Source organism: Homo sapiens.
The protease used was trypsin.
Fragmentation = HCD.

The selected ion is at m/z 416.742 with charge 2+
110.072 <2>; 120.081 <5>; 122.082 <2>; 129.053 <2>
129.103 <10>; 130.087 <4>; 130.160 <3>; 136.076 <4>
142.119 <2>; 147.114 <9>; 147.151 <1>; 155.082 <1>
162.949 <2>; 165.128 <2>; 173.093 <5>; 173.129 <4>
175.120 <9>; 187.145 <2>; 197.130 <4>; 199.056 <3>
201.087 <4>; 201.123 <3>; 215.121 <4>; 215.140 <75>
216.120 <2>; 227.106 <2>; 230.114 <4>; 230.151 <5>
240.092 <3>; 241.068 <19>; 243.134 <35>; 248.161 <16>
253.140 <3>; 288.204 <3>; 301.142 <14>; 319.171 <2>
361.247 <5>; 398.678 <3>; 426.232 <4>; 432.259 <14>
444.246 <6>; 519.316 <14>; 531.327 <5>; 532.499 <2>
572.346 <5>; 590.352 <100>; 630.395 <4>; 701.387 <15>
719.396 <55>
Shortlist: {"LEAGTLTK": "99%"}
Modified residues: none | Formula: C36H65N9O13 | Theoretical neutral mass: 831.4702 Da | Matched intensity: 72% | Observed mass: 831.469 Da | Order not fixed by the main ion series: G4-T5
Interpreted peaks: 129.103 is y1-H2O, 130.087 is y1-NH3, 147.114 is y1, 173.093 is EA-CO internal, 201.087 is EA internal, 215.140 is a2, 230.114 is AGT internal, 230.151 is y2-H2O, 243.134 is b2, 248.161 is y2, 361.247 is y3, 519.316 is y5, 572.346 is y6-H2O, 590.352 is y6, 701.387 is y7-H2O, 719.396 is y7